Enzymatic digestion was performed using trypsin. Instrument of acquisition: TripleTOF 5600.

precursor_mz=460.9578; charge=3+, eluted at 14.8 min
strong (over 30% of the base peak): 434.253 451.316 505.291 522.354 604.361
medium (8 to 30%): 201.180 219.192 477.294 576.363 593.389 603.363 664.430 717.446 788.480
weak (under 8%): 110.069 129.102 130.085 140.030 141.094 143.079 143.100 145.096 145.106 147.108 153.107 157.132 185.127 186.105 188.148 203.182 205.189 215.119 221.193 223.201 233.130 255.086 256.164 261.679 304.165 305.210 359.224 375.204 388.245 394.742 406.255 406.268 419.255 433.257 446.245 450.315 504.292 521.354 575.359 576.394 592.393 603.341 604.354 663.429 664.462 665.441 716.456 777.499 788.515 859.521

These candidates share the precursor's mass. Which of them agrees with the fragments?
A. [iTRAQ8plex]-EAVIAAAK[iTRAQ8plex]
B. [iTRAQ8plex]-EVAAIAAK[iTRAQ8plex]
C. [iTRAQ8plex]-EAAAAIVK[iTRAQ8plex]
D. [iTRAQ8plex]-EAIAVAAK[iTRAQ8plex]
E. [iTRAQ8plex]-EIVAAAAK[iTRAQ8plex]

Option A, [iTRAQ8plex]-EAVIAAAK[iTRAQ8plex]. Matched b and y fragment ions: 12 for A, 9 for B, 3 for C, 8 for D and 9 for E.

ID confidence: confident
Fragment ions:
IA-CO internal	157.132
IA internal	185.127
IAA internal	256.164
y2++	261.679
tag ion	305.210
a1+	406.255
b1+	434.253
y1+	451.316
a2+	477.294
b2+	505.291
y2+	522.354
a3+	576.363
y3+	593.389
b3+	604.361
y4+	664.430
b4+	717.446
y5+	777.499
b5+	788.480
b6+	859.521